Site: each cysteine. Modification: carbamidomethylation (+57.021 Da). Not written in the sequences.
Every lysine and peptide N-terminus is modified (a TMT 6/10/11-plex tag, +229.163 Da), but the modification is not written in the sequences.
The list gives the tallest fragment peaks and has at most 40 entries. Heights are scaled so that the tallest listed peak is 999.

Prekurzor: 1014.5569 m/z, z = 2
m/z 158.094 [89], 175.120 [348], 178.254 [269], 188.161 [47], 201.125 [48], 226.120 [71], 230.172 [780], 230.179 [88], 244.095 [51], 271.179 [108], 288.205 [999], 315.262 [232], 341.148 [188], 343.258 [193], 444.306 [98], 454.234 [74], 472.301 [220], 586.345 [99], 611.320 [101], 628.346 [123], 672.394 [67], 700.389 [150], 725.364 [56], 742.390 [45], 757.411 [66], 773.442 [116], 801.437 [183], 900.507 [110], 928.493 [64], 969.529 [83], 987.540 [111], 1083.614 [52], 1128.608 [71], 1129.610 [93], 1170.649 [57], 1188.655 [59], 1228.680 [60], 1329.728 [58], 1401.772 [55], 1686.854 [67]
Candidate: IENNTVSISVNPQDLR
Probability correct: 0.99
Competing matches: none found
Modifications: only the fixed ones
Matched intensity: 85%
Bonds covered: 12 of 15
Organism: Desulfitobacterium hafniense
Observed mass: 2027.099 Da
Peaks accounted for: 158.094 [y1-NH3+], 175.120 [y1+], 201.125 [internal TV], 226.120 [internal PQ], 230.172 [intact tag], 244.095 [internal EN], 271.179 [y2-NH3+], 288.205 [y2+], 315.262 [a1+], 341.148 [internal PQD], 343.258 [b1+], 444.306 [a2+], 454.234 [internal PQDL], 472.301 [b2+], 586.345 [b3+], 611.320 [y5-NH3+], 628.346 [y5+], 672.394 [a4+], 700.389 [b4+], 725.364 [y6-NH3+], 742.390 [y6+], 773.442 [a5+], 801.437 [b5+], 900.507 [b6+], 928.493 [y8+], 969.529 [b7-H2O+], 987.540 [b7+], 1128.608 [y10+], 1129.610 [y10+ M+1]

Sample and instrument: The sample was obtained from Desulfitobacterium hafniense DCB-2. The digest was prepared with trypsin. MS instrument: Orbitrap Fusion Lumos | fragmentation: HCD.